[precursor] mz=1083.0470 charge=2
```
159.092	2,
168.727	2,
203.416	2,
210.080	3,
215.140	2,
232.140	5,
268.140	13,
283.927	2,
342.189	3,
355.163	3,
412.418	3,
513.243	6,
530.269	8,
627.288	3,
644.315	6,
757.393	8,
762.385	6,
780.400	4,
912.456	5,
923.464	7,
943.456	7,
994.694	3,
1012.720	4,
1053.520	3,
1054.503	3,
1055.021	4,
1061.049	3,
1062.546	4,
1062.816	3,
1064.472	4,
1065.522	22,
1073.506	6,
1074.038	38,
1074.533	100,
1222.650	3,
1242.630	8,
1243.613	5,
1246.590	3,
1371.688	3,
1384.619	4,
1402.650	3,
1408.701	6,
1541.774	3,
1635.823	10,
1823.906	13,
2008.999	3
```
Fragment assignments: 232.140 is y2 +GR; 530.269 is y5 +PSN; 644.315 is y6 +N; 757.393 is y7 +I; 943.456 is y9 +GE; 1242.630 is y11 +WI; 1371.688 is y12 +E; 1541.774 is y14 +GL; 1823.906 is y17 +PGQ; 912.456 is y17 2+; 342.189 is b2 +(+57.02)-QR; 923.464 is b8; 1222.650 is b10 +WI; 1408.701 is b12 +GE; 1635.823 is b14 +IN; 513.243 is y5-NH3; 627.288 is y6-NH3; 762.385 is y14-H2O 2+; 1074.038 is p-H2O 2+; 1074.533 is p-NH3 2+; 159.092 is imm. W
Candidate: (+57.02)-QRPGQGLEWIGEINPSNGR - 70%
Measured neutral mass: 2164.079 Da

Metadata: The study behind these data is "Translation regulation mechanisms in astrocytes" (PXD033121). The sample material stems from Mus musculus. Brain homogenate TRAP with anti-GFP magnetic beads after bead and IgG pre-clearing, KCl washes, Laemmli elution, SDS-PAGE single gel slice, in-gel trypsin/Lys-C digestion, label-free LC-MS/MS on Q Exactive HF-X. Digestion enzyme: trypsin. For these spectra the fragmentation method was HCD.